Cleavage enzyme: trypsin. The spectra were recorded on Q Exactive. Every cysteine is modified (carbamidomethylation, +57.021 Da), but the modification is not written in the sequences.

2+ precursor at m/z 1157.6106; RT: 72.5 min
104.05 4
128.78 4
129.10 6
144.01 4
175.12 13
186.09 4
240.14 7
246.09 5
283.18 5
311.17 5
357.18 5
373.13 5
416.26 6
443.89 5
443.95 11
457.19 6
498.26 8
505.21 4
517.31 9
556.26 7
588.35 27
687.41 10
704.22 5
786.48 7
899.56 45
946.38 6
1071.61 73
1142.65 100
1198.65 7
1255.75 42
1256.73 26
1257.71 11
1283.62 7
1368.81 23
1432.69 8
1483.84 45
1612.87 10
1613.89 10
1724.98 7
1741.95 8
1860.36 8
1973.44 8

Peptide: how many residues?
It contains 24 residues.

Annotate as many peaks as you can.
1142.65 (y12+), 1071.61 (y11+), 899.56 (y9+), 1483.84 (y15+), 1255.75 (y13+), 588.35 (y6+), 1368.81 (y14+), 175.12 (y1+), 687.41 (y7+), 1612.87 (y16+), 517.31 (y5+), 240.14 (b3-H2O+), 556.26 (b7-H2O+), 786.48 (y8+), 416.26 (y4+), 129.10 (a2+), 946.38 (b10+), 357.18 (LAGD internal), 246.09 (GGM internal), 311.17 (b4-H2O+), 186.09 (AGG internal), 104.05 (M immonium)

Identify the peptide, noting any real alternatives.
1) VGTAGGMQEDILAGDLVVATGAIR [99%]